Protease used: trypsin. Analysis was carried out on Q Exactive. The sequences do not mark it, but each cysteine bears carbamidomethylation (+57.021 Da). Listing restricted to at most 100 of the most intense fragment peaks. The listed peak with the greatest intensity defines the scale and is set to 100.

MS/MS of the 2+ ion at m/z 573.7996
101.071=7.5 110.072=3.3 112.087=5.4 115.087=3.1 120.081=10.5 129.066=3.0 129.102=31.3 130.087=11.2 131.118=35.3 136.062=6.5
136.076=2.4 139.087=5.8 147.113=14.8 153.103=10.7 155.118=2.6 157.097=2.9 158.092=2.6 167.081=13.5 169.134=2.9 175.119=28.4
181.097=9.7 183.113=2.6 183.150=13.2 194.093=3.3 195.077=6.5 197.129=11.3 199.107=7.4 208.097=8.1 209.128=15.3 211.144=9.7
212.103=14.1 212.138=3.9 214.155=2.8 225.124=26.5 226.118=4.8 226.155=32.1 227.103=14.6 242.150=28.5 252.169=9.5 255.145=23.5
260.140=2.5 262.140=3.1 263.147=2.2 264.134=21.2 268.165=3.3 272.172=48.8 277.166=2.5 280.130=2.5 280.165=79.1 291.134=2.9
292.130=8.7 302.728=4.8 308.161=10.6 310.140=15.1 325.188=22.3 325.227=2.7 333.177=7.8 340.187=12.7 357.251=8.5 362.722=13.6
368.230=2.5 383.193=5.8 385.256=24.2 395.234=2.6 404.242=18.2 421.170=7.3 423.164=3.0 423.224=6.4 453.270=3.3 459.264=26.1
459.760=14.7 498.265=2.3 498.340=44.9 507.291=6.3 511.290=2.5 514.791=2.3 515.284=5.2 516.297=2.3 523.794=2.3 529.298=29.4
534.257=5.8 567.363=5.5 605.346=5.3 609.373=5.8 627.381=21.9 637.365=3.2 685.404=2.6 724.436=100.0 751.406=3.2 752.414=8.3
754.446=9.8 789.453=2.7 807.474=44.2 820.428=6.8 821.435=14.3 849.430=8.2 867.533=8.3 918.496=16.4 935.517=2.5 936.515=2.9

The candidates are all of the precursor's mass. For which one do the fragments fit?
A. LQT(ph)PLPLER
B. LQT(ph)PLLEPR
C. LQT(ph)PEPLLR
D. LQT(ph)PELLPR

It is D, LQT(ph)PELLPR.

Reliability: 0.99
Peak assignments: 101.071 [immonium Q], 112.087 [immonium R-17], 158.092 [y1-17], 175.119 [y1], 214.155 [a2], 225.124 [b2-17], 242.150 [b2], 255.145 [y2-17], 272.172 [y2], 325.188 [b3-98], 340.187 [int PEL], 362.722 [y6^2+], 368.230 [y3-17], 385.256 [y3], 404.242 [y7-98^2+], 423.164 [b3], 453.270 [int PELL], 498.340 [y4], 609.373 [y5-18], 627.381 [y5], 724.436 [y6], 807.474 [y7-98]